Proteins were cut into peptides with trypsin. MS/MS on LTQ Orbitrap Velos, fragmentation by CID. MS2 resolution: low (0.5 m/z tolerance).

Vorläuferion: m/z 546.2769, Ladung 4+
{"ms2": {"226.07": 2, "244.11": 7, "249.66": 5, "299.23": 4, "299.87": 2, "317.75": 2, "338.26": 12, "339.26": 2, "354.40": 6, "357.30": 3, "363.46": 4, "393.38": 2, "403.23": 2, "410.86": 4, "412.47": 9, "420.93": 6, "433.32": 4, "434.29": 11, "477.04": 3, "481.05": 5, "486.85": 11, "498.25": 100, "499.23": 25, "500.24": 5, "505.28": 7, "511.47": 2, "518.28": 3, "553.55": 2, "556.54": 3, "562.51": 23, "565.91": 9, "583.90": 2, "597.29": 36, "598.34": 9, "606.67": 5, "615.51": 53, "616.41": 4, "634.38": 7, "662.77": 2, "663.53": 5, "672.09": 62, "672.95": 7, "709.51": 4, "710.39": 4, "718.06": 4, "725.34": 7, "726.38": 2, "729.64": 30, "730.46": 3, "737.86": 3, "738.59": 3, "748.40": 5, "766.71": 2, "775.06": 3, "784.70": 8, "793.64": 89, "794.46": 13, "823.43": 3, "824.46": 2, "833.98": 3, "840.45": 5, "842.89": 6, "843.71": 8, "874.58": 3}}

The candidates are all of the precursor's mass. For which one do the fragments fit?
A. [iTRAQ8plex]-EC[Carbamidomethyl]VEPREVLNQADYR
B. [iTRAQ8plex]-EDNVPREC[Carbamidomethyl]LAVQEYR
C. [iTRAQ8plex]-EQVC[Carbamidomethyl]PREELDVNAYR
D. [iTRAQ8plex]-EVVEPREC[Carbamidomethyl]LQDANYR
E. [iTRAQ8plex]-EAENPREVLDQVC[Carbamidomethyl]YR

E, i.e. [iTRAQ8plex]-EAENPREVLDQVC[Carbamidomethyl]YR.

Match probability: 99%
Fragment assignments: 498.25 y3, 793.64 b11++, 672.09 b9++, 615.51 b8++, 597.29 y4, 729.64 b10++, 499.23 y3 M+1, 338.26 y2, 434.29 b1, 565.91 b7++, 598.34 y4 M+1, 784.70 b11-H2O++, 634.38 b3, 505.28 b2, 725.34 y5, 840.45 y6, 748.40 b4, 775.06 y12++, 726.38 y5 M+1